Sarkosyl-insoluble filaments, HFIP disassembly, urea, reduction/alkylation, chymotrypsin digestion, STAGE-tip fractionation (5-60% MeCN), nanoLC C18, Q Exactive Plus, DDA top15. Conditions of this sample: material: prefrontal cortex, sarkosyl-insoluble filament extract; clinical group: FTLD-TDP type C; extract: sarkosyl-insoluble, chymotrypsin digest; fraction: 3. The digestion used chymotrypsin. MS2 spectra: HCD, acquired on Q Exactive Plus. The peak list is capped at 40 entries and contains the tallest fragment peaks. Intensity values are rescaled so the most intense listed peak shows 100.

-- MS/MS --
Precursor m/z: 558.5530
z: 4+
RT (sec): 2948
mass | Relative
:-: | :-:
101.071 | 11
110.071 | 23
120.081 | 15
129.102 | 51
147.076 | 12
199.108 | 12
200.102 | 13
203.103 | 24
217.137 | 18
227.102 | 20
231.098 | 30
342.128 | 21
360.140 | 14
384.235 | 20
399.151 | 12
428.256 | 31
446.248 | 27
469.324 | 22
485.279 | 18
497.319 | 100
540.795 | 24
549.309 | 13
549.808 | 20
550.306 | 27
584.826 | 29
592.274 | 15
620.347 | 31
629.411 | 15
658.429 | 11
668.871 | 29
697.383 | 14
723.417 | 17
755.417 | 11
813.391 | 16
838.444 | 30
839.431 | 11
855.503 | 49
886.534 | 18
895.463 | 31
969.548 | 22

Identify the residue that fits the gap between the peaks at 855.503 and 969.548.
The observed gap, 114.045, agrees with the residue mass of asparagine (N), 114.043.

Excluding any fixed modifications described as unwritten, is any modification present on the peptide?
No.

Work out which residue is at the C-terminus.
L/I (leucine or isoleucine).

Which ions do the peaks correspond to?
y5 (629.41), y7 +PE (855.50), y7++ (428.26), y8 +N (969.55), y8++ (485.28), y9++ +Q (549.31), y10++ +A (584.83), y11++ +A (620.35), y12++ +P (668.87), y12+++ (446.25), y13++ +G (697.38), b3 +QRV (384.24), b4 +I (497.32), b6 +PE (723.42), b7 +D (838.44), b8 +G (895.46), y9-NH3++ (540.80), a1 (101.07), a4 (469.32), internal-PE-CO (199.11), internal-AQ (200.10), internal-PE (227.10), internal-PED (342.13), internal-PEDG (399.15)

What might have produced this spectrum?
QRVIPEDGPAAQNPENVKRL, probability 99%

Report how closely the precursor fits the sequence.
Theoretical m/z = 558.5527, thus error = +0.5 ppm.